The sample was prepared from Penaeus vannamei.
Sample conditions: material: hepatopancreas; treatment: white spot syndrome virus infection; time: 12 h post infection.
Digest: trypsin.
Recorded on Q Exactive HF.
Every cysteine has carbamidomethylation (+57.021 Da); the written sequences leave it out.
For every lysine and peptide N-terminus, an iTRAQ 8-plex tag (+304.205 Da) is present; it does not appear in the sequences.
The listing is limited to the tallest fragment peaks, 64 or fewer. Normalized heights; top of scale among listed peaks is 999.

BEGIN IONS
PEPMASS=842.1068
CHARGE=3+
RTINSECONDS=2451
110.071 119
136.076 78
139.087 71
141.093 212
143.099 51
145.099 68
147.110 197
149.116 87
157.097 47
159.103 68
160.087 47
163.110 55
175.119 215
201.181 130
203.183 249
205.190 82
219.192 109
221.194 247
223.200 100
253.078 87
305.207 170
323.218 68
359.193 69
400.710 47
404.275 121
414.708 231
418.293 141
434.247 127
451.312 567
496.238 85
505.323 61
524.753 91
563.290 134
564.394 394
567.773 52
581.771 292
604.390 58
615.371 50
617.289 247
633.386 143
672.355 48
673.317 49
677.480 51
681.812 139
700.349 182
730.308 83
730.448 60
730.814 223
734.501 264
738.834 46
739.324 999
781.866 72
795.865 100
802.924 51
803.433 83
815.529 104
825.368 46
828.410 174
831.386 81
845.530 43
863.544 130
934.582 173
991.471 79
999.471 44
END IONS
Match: EEHQYGNAEDIAEGIIK [0.99]
Mods: only the fixed ones
Precursor error: -3.2 ppm
Matched intensity: 57%
Backbone bonds with an ion: 16 of 16
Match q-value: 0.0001
Protein match: Uncharacterized protein (C7M84_022289, A0A3R7MS62)
Protein positions: 56-72
Taxon: Penaeus vannamei
Measured neutral mass: 2523.299 Da
Fragment matches: [(110.071, "immonium H"), (136.076, "immonium Y"), (414.708, "b4^2"), (434.247, "b1"), (451.312, "y1"), (496.238, "b5^2"), (524.753, "b6^2"), (563.290, "b2"), (564.394, "y2"), (581.771, "b7^2"), (617.289, "b8^2"), (672.355, "a3"), (677.480, "y3"), (681.812, "b9^2"), (700.349, "b3"), (730.814, "b10-NH3^2"), (734.501, "y4"), (739.324, "b10^2"), (795.865, "b11^2"), (828.410, "b4"), (831.386, "b12^2"), (845.530, "y5-H2O"), (863.544, "y5"), (934.582, "y6"), (991.471, "b5")]